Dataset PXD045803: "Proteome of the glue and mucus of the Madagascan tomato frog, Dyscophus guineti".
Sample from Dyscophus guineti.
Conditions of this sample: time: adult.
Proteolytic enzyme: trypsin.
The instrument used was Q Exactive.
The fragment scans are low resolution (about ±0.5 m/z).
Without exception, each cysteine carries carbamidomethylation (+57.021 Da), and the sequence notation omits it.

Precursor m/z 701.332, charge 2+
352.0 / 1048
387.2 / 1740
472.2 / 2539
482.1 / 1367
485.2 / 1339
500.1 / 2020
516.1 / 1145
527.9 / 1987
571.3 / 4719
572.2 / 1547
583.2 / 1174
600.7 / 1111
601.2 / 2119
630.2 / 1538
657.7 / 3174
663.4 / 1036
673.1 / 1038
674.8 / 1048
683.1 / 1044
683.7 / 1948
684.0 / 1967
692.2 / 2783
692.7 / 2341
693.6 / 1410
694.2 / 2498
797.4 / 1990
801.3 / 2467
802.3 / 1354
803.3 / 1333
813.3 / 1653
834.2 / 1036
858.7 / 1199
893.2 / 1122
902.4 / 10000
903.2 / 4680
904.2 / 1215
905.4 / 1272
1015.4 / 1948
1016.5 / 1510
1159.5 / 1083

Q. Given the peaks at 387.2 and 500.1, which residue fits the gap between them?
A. The gap equals 112.9 and corresponds to leucine or isoleucine (L/I), which has a residue mass of 113.1.

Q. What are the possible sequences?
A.
1) SPSDITVMSSSYK - 0.99

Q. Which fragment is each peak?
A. 571.3 y5 | 801.3 y7 | 902.4 y8 | 1015.4 y9 | 657.7 y12^2+ | 387.2 b4 | 500.1 b5 | 601.2 b6 | 482.1 b5-18 | 583.2 b6-18 | 813.3 b8-18 | 472.2 a5 | 692.2 precursor-18^2+ | 572.2 y5 isotope | 802.3 y7 isotope | 903.2 y8 isotope | 1016.5 y9 isotope

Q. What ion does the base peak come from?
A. Ion: y8. m/z: 902.4. Corresponds to the last 8 residues (TVMSSSYK), charge 1+.